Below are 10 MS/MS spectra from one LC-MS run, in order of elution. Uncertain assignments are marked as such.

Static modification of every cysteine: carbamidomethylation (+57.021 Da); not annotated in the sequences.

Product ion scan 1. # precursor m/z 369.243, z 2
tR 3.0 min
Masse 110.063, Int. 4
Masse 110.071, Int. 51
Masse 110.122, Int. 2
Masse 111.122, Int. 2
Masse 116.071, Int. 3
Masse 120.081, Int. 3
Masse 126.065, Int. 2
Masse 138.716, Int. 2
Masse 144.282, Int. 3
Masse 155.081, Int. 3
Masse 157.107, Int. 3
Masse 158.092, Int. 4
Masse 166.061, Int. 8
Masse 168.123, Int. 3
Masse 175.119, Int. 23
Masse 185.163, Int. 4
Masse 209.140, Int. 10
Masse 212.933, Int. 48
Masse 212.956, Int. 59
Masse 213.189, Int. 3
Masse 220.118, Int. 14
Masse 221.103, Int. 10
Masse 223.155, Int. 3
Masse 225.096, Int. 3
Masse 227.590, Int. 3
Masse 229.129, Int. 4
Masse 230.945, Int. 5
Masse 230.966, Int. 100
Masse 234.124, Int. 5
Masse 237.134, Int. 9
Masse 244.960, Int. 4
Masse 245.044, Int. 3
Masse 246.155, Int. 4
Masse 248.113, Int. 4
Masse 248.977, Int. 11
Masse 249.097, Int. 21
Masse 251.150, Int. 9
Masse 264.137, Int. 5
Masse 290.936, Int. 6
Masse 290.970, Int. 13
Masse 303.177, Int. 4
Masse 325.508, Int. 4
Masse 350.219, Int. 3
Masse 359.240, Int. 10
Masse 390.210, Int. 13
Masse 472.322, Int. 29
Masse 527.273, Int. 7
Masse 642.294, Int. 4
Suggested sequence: unknown

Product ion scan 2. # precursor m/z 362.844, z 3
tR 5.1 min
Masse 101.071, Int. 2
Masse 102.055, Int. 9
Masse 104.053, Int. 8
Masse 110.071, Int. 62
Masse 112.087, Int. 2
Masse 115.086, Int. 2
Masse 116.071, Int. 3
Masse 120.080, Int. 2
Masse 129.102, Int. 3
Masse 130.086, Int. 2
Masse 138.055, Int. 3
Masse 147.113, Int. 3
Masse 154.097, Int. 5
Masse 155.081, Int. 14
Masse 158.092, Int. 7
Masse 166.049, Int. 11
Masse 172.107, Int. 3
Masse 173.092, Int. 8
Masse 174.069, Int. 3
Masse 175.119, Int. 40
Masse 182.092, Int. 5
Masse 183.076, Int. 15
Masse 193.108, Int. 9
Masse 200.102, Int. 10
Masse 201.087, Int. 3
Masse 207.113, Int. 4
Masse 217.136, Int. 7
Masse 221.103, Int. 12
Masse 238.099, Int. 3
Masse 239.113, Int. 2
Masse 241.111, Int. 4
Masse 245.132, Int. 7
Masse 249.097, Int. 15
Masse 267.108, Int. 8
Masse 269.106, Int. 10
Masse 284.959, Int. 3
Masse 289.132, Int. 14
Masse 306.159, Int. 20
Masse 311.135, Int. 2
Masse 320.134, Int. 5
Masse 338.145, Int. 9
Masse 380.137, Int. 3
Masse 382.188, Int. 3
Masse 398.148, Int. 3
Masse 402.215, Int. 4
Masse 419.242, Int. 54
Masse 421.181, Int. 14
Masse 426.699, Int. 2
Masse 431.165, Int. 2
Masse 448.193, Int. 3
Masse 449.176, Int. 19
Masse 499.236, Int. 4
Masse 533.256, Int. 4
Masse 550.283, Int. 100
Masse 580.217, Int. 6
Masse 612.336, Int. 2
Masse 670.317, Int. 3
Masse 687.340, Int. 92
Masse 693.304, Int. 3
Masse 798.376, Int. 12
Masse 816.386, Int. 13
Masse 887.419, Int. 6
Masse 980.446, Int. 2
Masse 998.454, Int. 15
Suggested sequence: AQAEHMLMR (0.99)
Modifications: none
Elemental formula: C44H75N15O13S2
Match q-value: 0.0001
Order not fixed by the main ion series: A1-Q2
Fragment annotation:
* 101.071 = imm Q
* 102.055 = imm E
* 104.053 = imm M
* 110.071 = imm H
* 112.087 = imm R-NH3
* 158.092 = y1-NH3
* 172.107 = a2
* 173.092 = internal AE-CO
* 175.119 = y1
* 182.092 = b2-H2O
* 183.076 = b2-NH3
* 200.102 = b2
* 201.087 = internal AE
* 217.136 = internal ML-CO
* 239.113 = internal EH-CO
* 241.111 = internal HM-CO
* 245.132 = internal ML
* 249.097 = internal EH-H2O
* 267.108 = internal EH
* 269.106 = internal HM
* 289.132 = y2-NH3
* 306.159 = y2
* 320.134 = internal AEH-H2O
* 338.145 = internal AEH
* 380.137 = internal EHM-H2O
* 382.188 = internal HML
* 398.148 = internal EHM
* 402.215 = y3-NH3
* 419.242 = y3
* 448.193 = b8-NH3 2+
* 499.236 = y8-H2O 2+
* 533.256 = y4-NH3
* 550.283 = y4
* 670.317 = y5-NH3
* 687.340 = y5
* 798.376 = y6-H2O
* 816.386 = y6
* 887.419 = y7
* 998.454 = y8-NH3

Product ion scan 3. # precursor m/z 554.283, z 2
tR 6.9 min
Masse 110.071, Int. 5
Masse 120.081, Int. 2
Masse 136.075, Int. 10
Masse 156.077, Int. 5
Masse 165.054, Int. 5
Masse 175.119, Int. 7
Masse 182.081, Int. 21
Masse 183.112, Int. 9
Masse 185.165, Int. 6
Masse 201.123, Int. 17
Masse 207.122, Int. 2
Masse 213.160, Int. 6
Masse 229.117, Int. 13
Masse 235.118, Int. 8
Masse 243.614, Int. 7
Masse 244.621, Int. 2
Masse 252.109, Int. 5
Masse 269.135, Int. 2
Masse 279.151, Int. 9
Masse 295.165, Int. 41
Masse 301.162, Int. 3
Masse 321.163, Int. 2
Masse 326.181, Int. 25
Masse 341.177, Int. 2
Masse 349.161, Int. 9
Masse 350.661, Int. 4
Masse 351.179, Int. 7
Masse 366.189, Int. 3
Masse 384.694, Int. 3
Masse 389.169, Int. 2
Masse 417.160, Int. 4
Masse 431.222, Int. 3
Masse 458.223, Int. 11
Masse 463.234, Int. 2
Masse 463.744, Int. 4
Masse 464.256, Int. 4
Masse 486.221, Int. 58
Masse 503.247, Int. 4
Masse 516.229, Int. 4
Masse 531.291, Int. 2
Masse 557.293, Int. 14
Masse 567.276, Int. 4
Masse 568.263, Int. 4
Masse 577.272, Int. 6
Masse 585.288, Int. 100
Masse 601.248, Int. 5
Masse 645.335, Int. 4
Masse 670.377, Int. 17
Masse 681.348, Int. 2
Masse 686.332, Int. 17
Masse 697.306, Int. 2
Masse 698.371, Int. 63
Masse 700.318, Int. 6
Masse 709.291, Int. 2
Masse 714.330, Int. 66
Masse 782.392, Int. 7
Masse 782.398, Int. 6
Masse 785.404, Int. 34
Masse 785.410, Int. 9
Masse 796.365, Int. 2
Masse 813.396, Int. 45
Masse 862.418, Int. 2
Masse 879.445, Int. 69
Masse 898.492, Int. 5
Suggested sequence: no peptide assigned

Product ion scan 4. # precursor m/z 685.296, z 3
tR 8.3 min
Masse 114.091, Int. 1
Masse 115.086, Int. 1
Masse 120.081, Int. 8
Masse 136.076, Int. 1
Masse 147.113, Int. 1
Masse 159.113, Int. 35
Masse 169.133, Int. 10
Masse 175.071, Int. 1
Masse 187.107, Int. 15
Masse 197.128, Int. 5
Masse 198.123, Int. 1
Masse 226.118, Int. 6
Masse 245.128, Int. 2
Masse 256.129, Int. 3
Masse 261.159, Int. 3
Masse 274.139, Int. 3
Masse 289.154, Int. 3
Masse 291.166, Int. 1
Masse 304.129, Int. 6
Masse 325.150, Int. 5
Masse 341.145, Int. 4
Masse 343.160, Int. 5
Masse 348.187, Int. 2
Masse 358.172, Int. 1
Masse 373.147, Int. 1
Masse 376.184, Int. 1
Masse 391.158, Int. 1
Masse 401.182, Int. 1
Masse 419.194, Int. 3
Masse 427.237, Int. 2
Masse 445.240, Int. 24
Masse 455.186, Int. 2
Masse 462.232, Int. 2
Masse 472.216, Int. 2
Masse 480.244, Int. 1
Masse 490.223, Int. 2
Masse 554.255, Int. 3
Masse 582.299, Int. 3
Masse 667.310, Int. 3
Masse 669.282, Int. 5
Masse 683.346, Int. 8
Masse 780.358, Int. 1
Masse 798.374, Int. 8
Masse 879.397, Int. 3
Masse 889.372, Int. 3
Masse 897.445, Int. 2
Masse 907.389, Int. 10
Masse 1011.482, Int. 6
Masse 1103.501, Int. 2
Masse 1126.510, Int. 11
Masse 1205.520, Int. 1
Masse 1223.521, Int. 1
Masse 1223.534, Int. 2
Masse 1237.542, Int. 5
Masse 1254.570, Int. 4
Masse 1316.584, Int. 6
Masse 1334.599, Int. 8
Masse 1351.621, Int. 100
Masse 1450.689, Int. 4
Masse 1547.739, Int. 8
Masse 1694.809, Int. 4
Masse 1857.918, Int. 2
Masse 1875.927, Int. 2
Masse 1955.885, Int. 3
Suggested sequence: unassigned

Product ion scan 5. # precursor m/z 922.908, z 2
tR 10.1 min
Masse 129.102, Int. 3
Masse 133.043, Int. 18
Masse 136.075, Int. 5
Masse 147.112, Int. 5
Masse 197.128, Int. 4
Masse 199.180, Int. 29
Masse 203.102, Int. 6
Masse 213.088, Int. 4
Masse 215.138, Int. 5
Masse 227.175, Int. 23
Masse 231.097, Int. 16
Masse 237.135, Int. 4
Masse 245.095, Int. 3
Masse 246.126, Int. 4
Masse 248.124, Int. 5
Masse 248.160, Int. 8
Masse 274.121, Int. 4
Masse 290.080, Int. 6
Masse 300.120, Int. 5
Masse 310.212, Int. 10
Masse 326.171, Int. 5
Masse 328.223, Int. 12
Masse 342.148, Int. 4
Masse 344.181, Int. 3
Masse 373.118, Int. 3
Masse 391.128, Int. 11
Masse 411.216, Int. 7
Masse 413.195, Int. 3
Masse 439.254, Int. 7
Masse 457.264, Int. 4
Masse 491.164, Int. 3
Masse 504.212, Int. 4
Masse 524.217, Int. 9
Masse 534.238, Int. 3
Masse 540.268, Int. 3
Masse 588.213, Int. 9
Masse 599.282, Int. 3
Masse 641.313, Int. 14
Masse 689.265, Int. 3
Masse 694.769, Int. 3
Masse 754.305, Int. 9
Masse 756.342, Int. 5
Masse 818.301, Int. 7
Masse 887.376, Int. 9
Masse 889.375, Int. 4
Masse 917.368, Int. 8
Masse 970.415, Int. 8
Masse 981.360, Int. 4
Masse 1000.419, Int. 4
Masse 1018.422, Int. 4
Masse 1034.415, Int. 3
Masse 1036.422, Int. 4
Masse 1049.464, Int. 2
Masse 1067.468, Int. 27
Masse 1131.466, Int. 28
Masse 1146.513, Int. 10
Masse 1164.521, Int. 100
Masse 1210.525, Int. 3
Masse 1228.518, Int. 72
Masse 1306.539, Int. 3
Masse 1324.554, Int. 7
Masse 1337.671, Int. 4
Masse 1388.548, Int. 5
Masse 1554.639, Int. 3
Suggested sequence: LLTECPPM[Oxidation]MDTEYTK (0.95) or LLTECPPMM[Oxidation]DTEYTK (0.05)
Too few site-determining ions to place the modification firmly.
Modifications: oxidation on M8
Elemental formula: C78H125N17O28S3
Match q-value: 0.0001
Order not fixed by the main ion series: E12-Y13
Fragment annotation for the leading candidate:
* 129.102 = y1-H2O
* 133.043 = imm C(cam)
* 136.075 = imm Y
* 147.112 = y1
* 197.128 = internal LT-H2O
* 199.180 = a2
* 203.102 = internal TE-CO
* 213.088 = internal TE-H2O
* 215.138 = internal LT
* 227.175 = b2
* 231.097 = internal TE
* 245.095 = internal PM[Oxidation]
* 248.160 = y2
* 290.080 = internal EC
* 310.212 = b3-H2O
* 326.171 = internal LTE-H2O
* 328.223 = b3
* 342.148 = internal PPM[Oxidation]
* 344.181 = internal LTE
* 373.118 = internal TEC-H2O
* 391.128 = internal TEC
* 439.254 = b4-H2O
* 457.264 = b4
* 491.164 = internal PM[Oxidation]MD
* 504.212 = internal LTEC
* 540.268 = y4
* 588.213 = internal PPM[Oxidation]MD
* 599.282 = b5-H2O
* 641.313 = y5
* 689.265 = internal PPM[Oxidation]MDT
* 756.342 = y6
* 887.376 = y7
* 970.415 = y8-CH4SO
* 1034.415 = y8
* 1067.468 = y9-CH4SO
* 1131.466 = y9
* 1164.521 = y10-CH4SO
* 1228.518 = y10
* 1324.554 = y11-CH4SO
* 1388.548 = y11
* 1554.639 = y13-CH4SO

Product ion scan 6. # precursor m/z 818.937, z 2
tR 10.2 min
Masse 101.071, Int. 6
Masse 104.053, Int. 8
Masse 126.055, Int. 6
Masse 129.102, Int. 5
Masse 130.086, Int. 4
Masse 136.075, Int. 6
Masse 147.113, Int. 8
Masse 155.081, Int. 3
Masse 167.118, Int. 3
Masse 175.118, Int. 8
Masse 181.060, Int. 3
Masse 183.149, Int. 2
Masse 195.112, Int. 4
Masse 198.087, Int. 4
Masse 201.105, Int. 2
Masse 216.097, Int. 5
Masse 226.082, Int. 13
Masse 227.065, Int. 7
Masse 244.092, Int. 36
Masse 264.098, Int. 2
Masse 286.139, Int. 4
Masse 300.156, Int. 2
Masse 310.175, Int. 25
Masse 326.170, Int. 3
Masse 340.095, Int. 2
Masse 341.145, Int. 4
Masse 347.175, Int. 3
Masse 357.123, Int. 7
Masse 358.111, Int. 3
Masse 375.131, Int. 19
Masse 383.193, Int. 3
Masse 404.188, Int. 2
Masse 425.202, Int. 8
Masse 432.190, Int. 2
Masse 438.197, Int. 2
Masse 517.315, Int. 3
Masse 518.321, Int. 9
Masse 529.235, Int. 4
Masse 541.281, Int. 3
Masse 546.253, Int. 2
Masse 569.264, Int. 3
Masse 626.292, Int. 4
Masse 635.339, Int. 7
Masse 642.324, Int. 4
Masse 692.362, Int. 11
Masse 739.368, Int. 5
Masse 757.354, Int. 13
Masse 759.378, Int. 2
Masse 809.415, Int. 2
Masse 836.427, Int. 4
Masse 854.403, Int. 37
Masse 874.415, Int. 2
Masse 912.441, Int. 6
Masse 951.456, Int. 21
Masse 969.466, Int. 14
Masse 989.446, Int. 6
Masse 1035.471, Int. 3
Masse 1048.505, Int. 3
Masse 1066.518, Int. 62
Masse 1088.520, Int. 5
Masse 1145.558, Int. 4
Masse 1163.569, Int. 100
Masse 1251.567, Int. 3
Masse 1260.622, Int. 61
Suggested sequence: no peptide assigned

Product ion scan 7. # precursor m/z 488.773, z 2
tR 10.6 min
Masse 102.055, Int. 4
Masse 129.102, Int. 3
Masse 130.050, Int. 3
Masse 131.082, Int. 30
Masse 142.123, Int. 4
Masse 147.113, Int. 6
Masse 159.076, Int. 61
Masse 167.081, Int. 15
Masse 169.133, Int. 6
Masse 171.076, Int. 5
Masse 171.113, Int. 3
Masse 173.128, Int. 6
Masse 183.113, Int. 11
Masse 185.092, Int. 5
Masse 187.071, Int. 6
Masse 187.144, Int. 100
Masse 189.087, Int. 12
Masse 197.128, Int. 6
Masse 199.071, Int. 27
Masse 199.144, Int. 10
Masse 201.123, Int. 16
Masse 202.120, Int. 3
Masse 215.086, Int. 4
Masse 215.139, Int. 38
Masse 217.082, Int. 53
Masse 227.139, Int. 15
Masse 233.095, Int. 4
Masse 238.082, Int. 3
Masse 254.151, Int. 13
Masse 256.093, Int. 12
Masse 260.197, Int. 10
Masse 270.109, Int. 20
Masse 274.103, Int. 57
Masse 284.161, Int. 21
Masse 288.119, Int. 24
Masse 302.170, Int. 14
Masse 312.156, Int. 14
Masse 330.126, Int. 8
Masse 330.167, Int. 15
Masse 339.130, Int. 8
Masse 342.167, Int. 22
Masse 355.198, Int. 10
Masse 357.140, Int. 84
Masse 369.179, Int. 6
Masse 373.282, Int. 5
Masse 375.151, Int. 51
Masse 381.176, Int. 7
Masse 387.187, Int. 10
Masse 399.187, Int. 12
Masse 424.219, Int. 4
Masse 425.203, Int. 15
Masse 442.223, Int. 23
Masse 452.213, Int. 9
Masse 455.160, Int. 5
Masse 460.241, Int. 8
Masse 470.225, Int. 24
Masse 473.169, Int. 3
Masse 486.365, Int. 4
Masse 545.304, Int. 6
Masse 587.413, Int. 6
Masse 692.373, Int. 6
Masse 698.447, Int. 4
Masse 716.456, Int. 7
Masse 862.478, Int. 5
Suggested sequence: EMETLILK (0.90)
Modifications: none
Elemental formula: C43H77N9O14S
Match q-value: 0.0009
Order not fixed by the main ion series: E1-M2
Fragment annotation:
* 102.055 = a1
* 129.102 = y1-H2O
* 147.113 = y1
* 233.095 = a2
* 260.197 = y2
* 373.282 = y3
* 473.169 = b4-H2O
* 486.365 = y4
* 587.413 = y5
* 698.447 = y6-H2O
* 716.456 = y6

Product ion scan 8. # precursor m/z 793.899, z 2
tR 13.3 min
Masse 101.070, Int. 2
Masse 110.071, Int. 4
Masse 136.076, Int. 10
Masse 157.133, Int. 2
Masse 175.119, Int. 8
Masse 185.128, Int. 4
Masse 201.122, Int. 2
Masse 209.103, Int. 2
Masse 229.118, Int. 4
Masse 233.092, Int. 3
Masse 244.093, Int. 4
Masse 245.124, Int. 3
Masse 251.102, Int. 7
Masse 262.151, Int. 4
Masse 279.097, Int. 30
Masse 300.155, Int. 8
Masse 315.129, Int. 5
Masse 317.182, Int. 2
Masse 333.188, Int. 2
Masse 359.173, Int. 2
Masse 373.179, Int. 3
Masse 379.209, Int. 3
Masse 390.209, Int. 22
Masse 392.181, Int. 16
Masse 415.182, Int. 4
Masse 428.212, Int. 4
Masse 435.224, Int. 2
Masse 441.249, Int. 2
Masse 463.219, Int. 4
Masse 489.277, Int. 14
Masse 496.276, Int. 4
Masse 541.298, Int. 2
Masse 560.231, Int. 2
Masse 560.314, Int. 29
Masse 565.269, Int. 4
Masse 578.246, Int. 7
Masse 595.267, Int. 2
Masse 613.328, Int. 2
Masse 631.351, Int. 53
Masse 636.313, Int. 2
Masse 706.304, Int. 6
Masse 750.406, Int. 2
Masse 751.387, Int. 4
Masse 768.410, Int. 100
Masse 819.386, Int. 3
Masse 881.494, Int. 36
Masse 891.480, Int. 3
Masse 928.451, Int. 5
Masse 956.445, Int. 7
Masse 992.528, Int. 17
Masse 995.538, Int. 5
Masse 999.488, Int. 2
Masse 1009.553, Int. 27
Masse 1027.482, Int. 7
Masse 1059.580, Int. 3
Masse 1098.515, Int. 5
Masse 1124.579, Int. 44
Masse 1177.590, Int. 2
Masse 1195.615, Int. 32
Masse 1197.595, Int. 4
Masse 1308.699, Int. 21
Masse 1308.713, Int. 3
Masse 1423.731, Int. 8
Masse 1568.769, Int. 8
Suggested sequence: no confident match

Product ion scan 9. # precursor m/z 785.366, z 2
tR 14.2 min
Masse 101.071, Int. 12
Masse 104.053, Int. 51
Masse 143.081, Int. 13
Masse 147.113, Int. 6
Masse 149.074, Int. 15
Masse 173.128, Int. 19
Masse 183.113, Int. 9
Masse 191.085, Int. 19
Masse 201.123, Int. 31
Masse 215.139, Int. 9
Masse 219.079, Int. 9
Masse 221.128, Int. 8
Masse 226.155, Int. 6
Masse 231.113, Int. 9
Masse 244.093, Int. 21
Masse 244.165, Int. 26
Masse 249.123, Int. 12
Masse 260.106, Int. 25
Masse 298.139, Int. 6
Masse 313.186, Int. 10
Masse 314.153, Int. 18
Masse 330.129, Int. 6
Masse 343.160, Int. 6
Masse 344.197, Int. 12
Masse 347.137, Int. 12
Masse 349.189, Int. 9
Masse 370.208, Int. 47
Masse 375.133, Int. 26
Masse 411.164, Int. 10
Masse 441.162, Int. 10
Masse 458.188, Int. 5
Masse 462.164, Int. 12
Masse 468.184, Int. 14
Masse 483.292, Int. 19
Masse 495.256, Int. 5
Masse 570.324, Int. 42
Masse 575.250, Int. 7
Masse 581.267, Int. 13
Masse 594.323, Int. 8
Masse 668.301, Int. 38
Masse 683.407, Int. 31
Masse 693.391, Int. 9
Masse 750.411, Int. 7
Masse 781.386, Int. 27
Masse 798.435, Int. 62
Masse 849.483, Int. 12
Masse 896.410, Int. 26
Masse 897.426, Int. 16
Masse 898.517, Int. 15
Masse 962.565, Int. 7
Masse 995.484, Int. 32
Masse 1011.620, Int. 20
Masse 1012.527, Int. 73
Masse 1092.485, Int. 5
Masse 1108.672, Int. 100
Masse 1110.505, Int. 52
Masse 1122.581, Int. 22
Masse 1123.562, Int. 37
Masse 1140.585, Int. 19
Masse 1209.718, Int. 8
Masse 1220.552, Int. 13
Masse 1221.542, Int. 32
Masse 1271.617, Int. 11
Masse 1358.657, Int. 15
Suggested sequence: none found

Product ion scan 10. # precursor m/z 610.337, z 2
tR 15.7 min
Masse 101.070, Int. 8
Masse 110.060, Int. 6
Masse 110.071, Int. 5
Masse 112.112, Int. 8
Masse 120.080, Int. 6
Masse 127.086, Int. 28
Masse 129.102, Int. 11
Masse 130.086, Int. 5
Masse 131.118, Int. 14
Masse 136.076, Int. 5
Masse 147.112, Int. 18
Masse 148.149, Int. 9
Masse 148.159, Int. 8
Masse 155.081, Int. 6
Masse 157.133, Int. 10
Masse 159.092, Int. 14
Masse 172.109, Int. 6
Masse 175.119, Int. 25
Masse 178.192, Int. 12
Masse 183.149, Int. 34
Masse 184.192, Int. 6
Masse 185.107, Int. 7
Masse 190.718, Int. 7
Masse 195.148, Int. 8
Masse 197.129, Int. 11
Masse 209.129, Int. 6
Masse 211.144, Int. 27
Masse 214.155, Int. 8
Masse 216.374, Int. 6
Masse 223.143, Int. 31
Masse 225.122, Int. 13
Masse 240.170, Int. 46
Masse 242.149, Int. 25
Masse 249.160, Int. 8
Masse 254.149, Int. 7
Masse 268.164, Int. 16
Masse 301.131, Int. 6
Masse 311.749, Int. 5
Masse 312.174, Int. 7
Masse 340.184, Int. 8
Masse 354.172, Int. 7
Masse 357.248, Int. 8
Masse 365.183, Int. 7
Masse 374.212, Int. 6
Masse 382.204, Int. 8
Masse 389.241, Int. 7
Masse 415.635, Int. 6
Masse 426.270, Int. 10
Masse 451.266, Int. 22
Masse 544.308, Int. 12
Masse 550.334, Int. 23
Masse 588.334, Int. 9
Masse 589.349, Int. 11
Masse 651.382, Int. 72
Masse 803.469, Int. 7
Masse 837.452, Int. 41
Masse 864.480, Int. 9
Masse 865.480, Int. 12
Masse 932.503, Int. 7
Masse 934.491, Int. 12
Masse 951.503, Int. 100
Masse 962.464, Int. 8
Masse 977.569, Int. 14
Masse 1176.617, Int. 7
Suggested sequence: unidentified

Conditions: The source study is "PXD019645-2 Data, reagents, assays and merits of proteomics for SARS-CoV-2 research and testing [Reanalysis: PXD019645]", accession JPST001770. The study provides deep-scale proteomes of cell lines used in SARS-CoV-2 research (Calu-3, Caco-2, ACE2-transfected A549 and Vero E6) and follows proteome changes in Vero E6 cells on viral infection. It also builds spectral libraries for DIA and PRM assays of SARS-CoV-2 proteins. The protein sample was treated with trypsin for digestion. Spectra were acquired on Orbitrap Fusion Lumos.